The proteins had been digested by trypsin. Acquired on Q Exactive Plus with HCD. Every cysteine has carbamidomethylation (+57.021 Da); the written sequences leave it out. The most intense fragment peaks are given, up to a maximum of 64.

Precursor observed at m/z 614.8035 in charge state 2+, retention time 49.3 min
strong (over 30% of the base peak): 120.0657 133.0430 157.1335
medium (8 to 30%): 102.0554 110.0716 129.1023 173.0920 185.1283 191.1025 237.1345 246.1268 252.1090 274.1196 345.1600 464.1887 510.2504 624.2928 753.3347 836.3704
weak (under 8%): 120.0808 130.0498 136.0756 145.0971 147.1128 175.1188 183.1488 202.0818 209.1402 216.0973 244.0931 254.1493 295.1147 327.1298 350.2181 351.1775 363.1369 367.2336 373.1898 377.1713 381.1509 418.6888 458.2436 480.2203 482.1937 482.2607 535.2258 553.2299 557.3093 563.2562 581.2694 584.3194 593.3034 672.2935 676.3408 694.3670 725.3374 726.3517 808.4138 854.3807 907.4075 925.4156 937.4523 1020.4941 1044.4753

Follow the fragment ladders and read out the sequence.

The precursor has m/z 614.8035 and charge 2+, which gives a neutral mass of 1227.592 Da.

Series: y; read from: C-terminus; start: water plus a proton (19.018):
y1 120.0657: +101.0479 = T
y2 191.1025: +71.0368 = A
y? 672.2935: +481.1910 = a gap of unknown composition
y? 1044.4753: +372.1818 = a gap of unknown composition
What is left from the last y ion to MH+: 184.12 = a gap that could be A + L/I

From a start of one proton (1.007), the b ions read from the N-terminal end:
b2 185.1283: +184.1210 = a gap that could be A + L/I
b3 345.1600: +160.0317 = C(+57.02)
b4 458.2436: +113.0836 = L/I
b5 557.3093: +99.0657 = V
b6 694.3670: +137.0577 = H
b7 808.4138: +114.0468 = N
b8 937.4523: +129.0385 = E
Spacing between the final b ion and MH+ minus water: 273.14 = a gap of unknown composition

The complement of y 191.1025 lies 101.05 from b 937.4523: T

Reading, N- to C-terminus: [184.1210 Da]CLVHNETAT (unresolved stretches are given as masses). Leu and Ile weigh the same, so both are written L.

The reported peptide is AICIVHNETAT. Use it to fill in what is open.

184.1210 Da is AI, whose residues add up to 184.121.
The peptide's calculated mass is 1227.592 Da.

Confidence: 0.99
Peak assignments:
- y1+, 120.0657
- y2+, 191.1025
- y6+, 672.2935
- y9+, 1044.4753
- b2+, 185.1283
- b3+, 345.1600
- b4+, 458.2436
- b5+, 557.3093
- b6+, 694.3670
- b7+, 808.4138
- b8+, 937.4523
- y1-H2O+, 102.0554
- y2-H2O+, 173.0920
- b9-H2O+, 1020.4941
- a2+, 157.1335
- int. VH-CO, 209.1402
- int. NE-CO, 216.0973
- int. VH, 237.1345
- int. NE, 244.0931
- int. IC-CO, 246.1268
- int. HN, 252.1090
- int. IC, 274.1196
- int. IVH, 350.2181
- int. VHN, 351.1775
- int. CIV, 373.1898
- int. HNE, 381.1509
- int. VHNE, 480.2203
- int. CIVH, 510.2504
- imm. H, 110.0716
- imm. C(cam), 133.0430